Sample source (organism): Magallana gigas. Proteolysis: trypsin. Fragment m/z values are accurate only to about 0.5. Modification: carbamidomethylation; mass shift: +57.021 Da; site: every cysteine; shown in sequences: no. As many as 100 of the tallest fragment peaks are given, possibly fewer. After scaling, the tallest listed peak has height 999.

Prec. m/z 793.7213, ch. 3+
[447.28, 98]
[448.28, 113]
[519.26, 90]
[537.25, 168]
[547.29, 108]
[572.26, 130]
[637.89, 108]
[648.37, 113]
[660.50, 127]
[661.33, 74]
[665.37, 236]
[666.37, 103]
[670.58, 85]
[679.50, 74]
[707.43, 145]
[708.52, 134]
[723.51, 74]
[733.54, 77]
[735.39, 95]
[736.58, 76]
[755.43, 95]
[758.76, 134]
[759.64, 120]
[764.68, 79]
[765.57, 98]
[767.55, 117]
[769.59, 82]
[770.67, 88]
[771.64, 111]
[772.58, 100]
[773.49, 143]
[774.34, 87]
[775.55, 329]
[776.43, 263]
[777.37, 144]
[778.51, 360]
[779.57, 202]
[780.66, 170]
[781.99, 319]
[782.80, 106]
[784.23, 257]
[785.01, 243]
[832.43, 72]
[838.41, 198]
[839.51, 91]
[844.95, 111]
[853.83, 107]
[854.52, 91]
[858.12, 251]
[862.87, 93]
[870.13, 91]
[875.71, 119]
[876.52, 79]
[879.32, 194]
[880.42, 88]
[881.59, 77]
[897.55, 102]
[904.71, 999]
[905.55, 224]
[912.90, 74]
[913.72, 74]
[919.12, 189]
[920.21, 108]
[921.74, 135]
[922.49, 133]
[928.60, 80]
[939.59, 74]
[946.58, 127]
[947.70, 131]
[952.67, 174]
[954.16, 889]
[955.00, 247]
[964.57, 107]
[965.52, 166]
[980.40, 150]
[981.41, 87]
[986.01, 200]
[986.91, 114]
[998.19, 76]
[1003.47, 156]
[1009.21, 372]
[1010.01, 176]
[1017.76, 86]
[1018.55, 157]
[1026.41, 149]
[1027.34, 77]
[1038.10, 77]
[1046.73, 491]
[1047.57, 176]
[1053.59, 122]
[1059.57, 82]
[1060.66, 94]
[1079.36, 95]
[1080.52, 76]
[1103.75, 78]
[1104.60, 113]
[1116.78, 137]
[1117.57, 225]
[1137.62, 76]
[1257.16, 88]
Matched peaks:
m/z 537.25: y4
m/z 665.37: y5 +Q
m/z 778.51: y6 +I
m/z 964.57: y7 +W
m/z 1079.36: y8 +D
m/z 904.71: y14^2
m/z 954.16: y15^2 +V
m/z 1046.73: y17^2 +GQ
m/z 572.26: b6
m/z 1059.57: b10
m/z 858.12: b15^2
m/z 1003.47: b17^2 +QY
m/z 1009.21: y16-H2O^2
m/z 912.90: b16-H2O^2
m/z 666.37: y5+i
m/z 779.57: y6+i
m/z 1080.52: y8+i
ID: DGDGQVTEQELKDWIQYVQK
Chance of being right: 0.99
Other contenders: n/a
Modified residues: none | Chemical formula: C104H159N27O37 | Monoisotopic mass: 2378.1390 Da | Error: +1.3 ppm | Explained intensity: 31% | Backbone bonds with an ion: 10 of 19 | Residues whose order the peaks leave open: D1-D3, G4-Q5, T7-E10, L11-K12, V18-K20